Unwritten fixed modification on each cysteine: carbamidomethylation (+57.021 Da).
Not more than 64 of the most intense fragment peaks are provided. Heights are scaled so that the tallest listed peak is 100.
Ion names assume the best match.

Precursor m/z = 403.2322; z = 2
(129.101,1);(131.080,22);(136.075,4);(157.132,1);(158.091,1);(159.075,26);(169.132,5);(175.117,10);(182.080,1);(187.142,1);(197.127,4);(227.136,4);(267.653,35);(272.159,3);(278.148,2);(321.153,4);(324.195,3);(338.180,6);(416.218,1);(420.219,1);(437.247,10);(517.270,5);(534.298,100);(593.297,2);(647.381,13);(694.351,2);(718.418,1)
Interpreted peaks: 175.117 -> y(1), 338.180 -> y(2), 437.247 -> y(3), 534.298 -> y(4), 267.653 -> y(4)^2+, 647.381 -> y(5), 324.195 -> y(5)^2+, 718.418 -> y(6), 159.075 -> b(2), 272.159 -> b(3), 158.091 -> y(1)-NH3, 321.153 -> y(2)-NH3, 420.219 -> y(3)-NH3, 517.270 -> y(4)-NH3, 131.080 -> a(2), 169.132 -> int. PV-CO, 197.127 -> int. PV, 136.075 -> Y immonium
Call: SALPVYR 0.99
Residues whose order the peaks leave open: none

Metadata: Peptides were generated by digestion with trypsin. Acquisition: HCD on Orbitrap Exploris 480.